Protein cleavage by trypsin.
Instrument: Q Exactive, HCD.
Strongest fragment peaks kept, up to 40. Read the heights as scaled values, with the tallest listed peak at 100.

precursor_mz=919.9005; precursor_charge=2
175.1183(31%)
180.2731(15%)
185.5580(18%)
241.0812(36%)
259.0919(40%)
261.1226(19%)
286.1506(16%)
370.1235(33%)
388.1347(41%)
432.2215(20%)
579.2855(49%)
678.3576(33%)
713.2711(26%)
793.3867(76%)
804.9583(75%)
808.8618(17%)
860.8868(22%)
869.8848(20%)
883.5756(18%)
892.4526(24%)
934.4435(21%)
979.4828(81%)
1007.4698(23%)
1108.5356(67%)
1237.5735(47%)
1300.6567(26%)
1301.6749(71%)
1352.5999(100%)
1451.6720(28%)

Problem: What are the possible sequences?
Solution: EEEVDEESVDVFEQR - secure, 99%

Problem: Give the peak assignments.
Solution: y1 at 175.12; b2-H2O at 241.08; b2 at 259.09; y2-NH3 at 286.15; b3-H2O at 370.12; b3 at 388.13; y3 at 432.22; y4 at 579.29; y5 at 678.36; b6-H2O at 713.27; y6 at 793.39; y7 at 892.45; y8 at 979.48; y9 at 1108.54; y10 at 1237.57; y11 at 1352.60; y12 at 1451.67

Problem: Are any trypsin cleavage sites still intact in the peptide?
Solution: Missed sites: 0.